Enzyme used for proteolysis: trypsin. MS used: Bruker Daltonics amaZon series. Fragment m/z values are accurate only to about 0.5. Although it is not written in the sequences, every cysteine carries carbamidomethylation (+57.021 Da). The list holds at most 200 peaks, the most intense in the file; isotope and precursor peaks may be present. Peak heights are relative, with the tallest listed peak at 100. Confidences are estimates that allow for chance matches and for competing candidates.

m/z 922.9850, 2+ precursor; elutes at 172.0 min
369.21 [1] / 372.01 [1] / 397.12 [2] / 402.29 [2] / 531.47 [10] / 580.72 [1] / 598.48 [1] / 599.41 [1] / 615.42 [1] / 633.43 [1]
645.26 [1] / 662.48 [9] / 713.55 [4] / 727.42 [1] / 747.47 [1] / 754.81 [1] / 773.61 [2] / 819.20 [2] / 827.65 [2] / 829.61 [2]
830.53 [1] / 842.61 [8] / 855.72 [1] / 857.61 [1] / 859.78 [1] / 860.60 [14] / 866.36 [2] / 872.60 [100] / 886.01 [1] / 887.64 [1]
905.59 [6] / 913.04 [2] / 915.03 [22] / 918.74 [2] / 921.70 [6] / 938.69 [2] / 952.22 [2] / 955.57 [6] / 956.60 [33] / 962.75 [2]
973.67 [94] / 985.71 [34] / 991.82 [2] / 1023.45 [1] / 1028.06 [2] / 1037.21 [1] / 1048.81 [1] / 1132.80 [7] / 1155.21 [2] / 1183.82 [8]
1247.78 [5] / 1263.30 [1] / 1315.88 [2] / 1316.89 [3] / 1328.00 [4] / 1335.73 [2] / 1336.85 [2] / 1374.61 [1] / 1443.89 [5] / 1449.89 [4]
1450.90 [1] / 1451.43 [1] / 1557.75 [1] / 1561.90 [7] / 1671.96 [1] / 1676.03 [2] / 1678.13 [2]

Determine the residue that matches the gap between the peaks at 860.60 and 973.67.
The difference is 113.07, which corresponds to leucine or isoleucine (L/I), residue mass 113.08.

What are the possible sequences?
AVIINSDFLPIMENIR, probability 99%

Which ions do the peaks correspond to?
872.60 is y7; 973.67 is b9; 985.71 is y8; 956.60 is b9-NH3; 860.60 is b8; 531.47 is y4; 662.48 is y5; 1183.82 is b11; 842.61 is b8-H2O; 1132.80 is y9; 1561.90 is y13; 955.57 is b9-H2O; 1443.89 is b13; 1247.78 is y10; 713.55 is b7; 1316.89 is y11-H2O; 402.29 is y3